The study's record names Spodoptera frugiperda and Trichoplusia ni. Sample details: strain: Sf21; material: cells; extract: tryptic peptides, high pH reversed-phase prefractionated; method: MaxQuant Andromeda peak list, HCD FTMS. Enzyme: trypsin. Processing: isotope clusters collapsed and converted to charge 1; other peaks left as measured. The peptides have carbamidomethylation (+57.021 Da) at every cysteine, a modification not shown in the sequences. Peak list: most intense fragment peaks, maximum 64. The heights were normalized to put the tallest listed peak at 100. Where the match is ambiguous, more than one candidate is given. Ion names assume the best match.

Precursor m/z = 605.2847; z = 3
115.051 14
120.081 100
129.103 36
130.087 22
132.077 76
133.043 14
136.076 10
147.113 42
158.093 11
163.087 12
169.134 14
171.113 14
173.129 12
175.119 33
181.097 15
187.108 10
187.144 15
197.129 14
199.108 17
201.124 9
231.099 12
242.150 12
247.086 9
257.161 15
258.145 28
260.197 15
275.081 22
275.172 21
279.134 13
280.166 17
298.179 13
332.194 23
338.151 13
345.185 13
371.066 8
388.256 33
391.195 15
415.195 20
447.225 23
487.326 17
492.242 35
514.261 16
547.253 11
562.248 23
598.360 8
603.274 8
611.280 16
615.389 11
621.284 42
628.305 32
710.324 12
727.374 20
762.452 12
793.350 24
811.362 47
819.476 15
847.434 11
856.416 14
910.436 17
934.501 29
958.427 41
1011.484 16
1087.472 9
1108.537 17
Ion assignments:
ion	m/z
Imm-F	120.081
y1-NH3+	158.093
y1+	175.119
y3+	391.195
b4+	415.195
y4+	492.242
b5+	514.261
y5-H2O+	603.274
b6-NH3+	611.280
y5+	621.284
b6+	628.305
b7+	727.374
y6-H2O+	793.350
y6+	811.362
b8+	856.416
y7+	958.427
y8+	1087.472
Possible sequences: {"KGNDVNVEFW[Trp->Kynurenin]ETSER": "90%"}
Elemental formula: C77H116N22O29 | Calculated monoisotopic mass: 1812.8279 Da | Share of listed intensity explained: 37% | Bond coverage: 10 of 14 | Protein's organism: Spodoptera frugiperda | Observed mass: 1812.832 Da | Order not fixed by the main ion series: K1-D4, S13-E14